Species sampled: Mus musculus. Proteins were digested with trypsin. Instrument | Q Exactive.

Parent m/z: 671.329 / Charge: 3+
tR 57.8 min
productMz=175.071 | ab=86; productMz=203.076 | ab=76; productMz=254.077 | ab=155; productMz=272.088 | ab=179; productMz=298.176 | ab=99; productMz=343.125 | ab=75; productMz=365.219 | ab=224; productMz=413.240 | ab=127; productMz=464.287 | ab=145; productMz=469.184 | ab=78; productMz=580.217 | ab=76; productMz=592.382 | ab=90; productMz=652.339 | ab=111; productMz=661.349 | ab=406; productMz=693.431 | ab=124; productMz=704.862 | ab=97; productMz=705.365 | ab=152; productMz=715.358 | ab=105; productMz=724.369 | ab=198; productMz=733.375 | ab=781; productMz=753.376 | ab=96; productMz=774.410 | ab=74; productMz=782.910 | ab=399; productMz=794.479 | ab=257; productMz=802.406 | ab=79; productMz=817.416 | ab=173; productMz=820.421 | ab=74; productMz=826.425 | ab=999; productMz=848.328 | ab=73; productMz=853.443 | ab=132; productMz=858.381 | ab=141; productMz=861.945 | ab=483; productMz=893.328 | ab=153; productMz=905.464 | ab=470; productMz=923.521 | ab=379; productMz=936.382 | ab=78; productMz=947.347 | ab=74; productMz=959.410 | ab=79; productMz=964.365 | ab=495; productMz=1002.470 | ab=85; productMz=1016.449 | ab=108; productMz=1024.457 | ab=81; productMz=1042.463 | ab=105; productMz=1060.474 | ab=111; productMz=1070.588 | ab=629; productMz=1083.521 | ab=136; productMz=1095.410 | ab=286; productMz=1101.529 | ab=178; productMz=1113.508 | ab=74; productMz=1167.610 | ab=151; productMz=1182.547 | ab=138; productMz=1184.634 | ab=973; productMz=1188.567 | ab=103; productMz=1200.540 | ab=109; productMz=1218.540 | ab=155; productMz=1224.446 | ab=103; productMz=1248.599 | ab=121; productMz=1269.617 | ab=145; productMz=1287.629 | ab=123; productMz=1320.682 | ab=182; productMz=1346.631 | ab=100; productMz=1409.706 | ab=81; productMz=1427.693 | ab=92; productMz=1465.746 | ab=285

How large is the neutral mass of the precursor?
It is 2010.965 Da, since (m/z − 1.00728) × 3 gives that value.

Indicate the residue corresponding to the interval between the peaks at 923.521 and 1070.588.
The match is phenylalanine (F): gap 147.067, residue mass 147.068.

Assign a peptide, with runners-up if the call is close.
DSSASVGSHNFETTKVFAK
Confidence: 0.99
Other candidates: none close

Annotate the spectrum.
175.071 = a2 | 272.088 = b3-H2O | 343.125 = b4-H2O | 365.219 = y3 | 464.287 = y4 | 592.382 = y5 | 652.339 = y11-H2O++ | 661.349 = y11++ | 693.431 = y6 | 704.862 = y12++ | 705.365 = y12++ isotope | 724.369 = y13-H2O++ | 733.375 = y13++ | 782.910 = y14++ | 794.479 = y7 | 817.416 = y15-H2O++ | 826.425 = y15++ | 861.945 = y16++ | 905.464 = y17++ | 923.521 = y8 | 1070.588 = y9 | 1167.610 = y10-NH3 | 1184.634 = y10 | 1465.746 = y13

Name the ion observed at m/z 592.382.
That's y5 at m/z 592.382, in other words the last 5 residues (KVFAK), charge 1+.